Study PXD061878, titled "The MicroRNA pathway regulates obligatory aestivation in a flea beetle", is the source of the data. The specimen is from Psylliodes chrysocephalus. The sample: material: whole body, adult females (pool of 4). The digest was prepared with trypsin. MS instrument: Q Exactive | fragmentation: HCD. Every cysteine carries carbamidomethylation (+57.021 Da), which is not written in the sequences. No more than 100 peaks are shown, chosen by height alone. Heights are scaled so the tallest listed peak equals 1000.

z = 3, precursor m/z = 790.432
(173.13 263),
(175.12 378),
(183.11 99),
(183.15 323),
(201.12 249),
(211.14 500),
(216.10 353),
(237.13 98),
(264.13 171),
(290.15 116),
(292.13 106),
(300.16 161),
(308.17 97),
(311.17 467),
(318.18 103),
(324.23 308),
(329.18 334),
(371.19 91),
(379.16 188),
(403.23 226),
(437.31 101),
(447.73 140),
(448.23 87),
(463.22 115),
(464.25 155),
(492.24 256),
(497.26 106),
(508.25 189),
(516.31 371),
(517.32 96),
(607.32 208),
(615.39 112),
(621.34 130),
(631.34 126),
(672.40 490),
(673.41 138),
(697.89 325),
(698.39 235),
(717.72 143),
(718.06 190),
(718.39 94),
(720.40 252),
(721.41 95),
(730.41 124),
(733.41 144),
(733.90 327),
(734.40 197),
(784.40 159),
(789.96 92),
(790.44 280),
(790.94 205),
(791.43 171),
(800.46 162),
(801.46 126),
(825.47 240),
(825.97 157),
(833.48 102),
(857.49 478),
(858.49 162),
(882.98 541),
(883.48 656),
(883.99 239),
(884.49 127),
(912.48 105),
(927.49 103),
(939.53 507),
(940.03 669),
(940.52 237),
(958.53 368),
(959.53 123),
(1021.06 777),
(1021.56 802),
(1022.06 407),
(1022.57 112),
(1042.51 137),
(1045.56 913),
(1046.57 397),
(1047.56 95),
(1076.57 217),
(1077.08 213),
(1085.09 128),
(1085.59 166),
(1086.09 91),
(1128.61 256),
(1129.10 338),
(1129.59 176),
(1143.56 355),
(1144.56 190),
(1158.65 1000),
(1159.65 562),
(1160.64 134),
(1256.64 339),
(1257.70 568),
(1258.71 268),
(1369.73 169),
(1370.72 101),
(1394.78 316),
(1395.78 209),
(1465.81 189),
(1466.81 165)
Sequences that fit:
1. LSQYIDALAHVLSTGQGVILDR, 99%
Formula: C105H173N29O33
Theoretical neutral mass: 2368.2751 Da
Matched intensity: 70%
Organism: Psylliodes chrysocephalus
Peak labels: y11+ 1158.65 | y10+ 1045.56 | y19++ isotope 1021.56 | y19++ 1021.06 | y18++ isotope 940.03 | y17++ isotope 883.48 | y11+ isotope 1159.65 | y17++ 882.98 | y18++ 939.53 | y6+ 672.40 | y8+ 857.49 | b3-H2O+ 311.17 | y19++ 2nd isotope 1022.06 | y10+ isotope 1046.57 | y1+ 175.12 | y4+ 516.31 | y9+ 958.53 | int. SQ 216.10 | y21++ isotope 1129.10 | b3+ 329.18 | y13++ 697.89 | y13+ 1394.78 | p+++ 790.44 | a2+ 173.13 | y21++ 1128.61 | b2+ 201.12 | y16++ 825.47 | y17++ 2nd isotope 883.99 | y18++ 2nd isotope 940.52 | y13++ isotope 698.39 | y3+ 403.23 | y20-NH3++ 1076.57 | y20-NH3++ isotope 1077.08 | y13+ isotope 1395.78 | y14+ 1465.81 | int. SQY 379.16 | int. QY-CO 264.13 | y20++ isotope 1085.59 | y14+ isotope 1466.81 | y7+ 800.46 | y8+ isotope 858.49 | int. IDA 300.16 | y16++ isotope 825.97 | y14++ 733.41 | y6+ isotope 673.41 | y20++ 1085.09 | y17++ 3rd isotope 884.49 | y9+ isotope 959.53 | y2+ 290.15 | int. YIDA 463.22 | y5+ 615.39 | y19++ 3rd isotope 1022.57 | int. QY 292.13 | b18++ 927.49 | b2-H2O+ 183.11 | int. HV 237.13 | int. AHV 308.17 | y4+ isotope 517.32 | y10+ 2nd isotope 1047.56 | y20++ 2nd isotope 1086.09 | int. DALA 371.19
Likely co-fragmented peptide: LPILTDFEIDYIK [z=2] - b2+ 211.14 | b3+ 324.23 | b4+ 437.31 | y8+ 1042.51 | y9+ 1143.56 | y10+ 1256.64 | y11+ 1369.73